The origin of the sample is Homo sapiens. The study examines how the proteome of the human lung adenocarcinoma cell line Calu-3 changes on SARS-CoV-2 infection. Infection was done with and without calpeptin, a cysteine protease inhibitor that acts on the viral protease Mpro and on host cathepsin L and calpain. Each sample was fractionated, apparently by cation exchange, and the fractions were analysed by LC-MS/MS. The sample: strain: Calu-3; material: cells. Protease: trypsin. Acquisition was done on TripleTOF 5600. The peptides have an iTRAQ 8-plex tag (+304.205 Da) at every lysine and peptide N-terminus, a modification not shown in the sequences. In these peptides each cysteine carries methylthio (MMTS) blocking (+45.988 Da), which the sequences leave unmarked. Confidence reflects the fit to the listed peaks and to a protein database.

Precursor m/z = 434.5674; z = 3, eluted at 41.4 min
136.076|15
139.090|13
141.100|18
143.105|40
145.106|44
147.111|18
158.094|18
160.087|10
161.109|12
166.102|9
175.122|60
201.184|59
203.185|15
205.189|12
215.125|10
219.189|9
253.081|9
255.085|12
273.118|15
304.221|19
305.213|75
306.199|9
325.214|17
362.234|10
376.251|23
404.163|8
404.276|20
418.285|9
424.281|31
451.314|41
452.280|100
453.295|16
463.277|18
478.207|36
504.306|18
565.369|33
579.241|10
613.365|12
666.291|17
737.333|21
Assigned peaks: 158.094 (y1-NH3), 175.122 (y1), 273.118 (y2-NH3), 305.213 (tag ion), 404.163 (y3-NH3), 424.281 (a1), 452.280 (b1), 478.207 (y4), 565.369 (b2), 666.291 (y6), 737.333 (y7)
First choice: FIASTGMDR
Certainty: 0.98
Could also be: none in contention
Chemical formula: C49[13C]7H92N15[15N]O17S | Calculated monoisotopic mass: 1300.6752 Da | Precursor mass error: +3.9 ppm | Bond coverage: 5 of 8 | Measured neutral mass: 1300.680 Da | Stretches of unproven order: S4-T5, G6-D8